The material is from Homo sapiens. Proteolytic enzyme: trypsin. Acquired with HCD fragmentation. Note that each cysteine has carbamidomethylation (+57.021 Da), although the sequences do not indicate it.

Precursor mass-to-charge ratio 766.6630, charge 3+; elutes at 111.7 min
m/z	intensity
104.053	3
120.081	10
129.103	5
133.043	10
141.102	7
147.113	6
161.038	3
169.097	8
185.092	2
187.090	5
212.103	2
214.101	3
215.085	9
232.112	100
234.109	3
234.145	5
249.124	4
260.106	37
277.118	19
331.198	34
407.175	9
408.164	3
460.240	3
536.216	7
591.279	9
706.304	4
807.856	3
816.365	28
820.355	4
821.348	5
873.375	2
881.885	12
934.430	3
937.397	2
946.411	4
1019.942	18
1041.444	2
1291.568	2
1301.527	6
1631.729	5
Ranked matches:
#1 CVFEMPNENDKLN[Deamidated]DMEPSK	80%
#2 CVFEMPNEN[Deamidated]DKLNDMEPSK	15%
Protein: Vesicle-associated membrane protein-associated protein A (VAPA, Q9P0L0); Residues: 128-146; Observed mass: 2296.967 Da
Peak assignments, assuming the first:
- 147.113: y1
- 234.145: y2
- 331.198: y3
- 460.240: y4
- 591.279: y5
- 706.304: y6
- 1631.729: y14
- 816.365: y14^2
- 881.885: y15^2
- 946.411: y16^2
- 1019.942: y17^2
- 260.106: b2
- 407.175: b3
- 536.216: b4
- 129.103: y1-18
- 807.856: y14-17^2
- 873.375: y15-17^2
- 937.397: y16-18^2
- 133.043: a1
- 232.112: a2
- 185.092: int(PS)
- 212.103: int(PN)
- 249.124: int(FE-28)
- 277.118: int(FE)
- 104.053: immonium M
- 120.081: immonium F